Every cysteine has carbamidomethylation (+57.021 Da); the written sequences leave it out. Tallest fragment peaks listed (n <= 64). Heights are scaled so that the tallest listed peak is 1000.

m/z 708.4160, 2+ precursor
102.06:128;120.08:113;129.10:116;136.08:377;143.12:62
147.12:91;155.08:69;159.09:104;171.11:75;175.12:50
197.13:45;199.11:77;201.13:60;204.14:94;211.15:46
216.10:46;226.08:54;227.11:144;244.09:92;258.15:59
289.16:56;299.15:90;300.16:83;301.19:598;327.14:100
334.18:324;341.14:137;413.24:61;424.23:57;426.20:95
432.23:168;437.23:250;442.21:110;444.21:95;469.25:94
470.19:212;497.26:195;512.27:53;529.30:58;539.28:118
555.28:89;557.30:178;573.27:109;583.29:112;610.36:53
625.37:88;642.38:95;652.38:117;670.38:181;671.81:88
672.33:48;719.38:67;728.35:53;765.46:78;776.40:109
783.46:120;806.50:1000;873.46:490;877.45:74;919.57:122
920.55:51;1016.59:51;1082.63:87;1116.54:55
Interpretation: GIYYIPVLGPAPR
Assignment confidence: 0.99
Mass error: +14.2 ppm
Intensity explained: 25%
Cleavages seen: 6 of 12
Protein match: Nucleolar protein 10 (NOL10, Q9BSC4)
Location: 337-349
Neutral mass: 1414.817 Da
Specificity: one end was not made by the enzyme
Peak identities: 175.12 y_1 | 610.36 y_6 | 806.50 y_8 | 919.57 y_9 | 171.11 b_2 | 334.18 b_3 | 143.12 a_2 | 136.08 Y immonium

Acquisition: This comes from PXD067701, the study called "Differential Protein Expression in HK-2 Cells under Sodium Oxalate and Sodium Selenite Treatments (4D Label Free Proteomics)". In terms of species, the sample is from Homo sapiens. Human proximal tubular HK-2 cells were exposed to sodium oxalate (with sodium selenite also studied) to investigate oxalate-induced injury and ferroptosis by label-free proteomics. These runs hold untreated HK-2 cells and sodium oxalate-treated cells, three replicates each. Experimental condition: strain: HK-2; material: cells. The peptides result from digestion with trypsin. Acquisition: HCD on Q Exactive.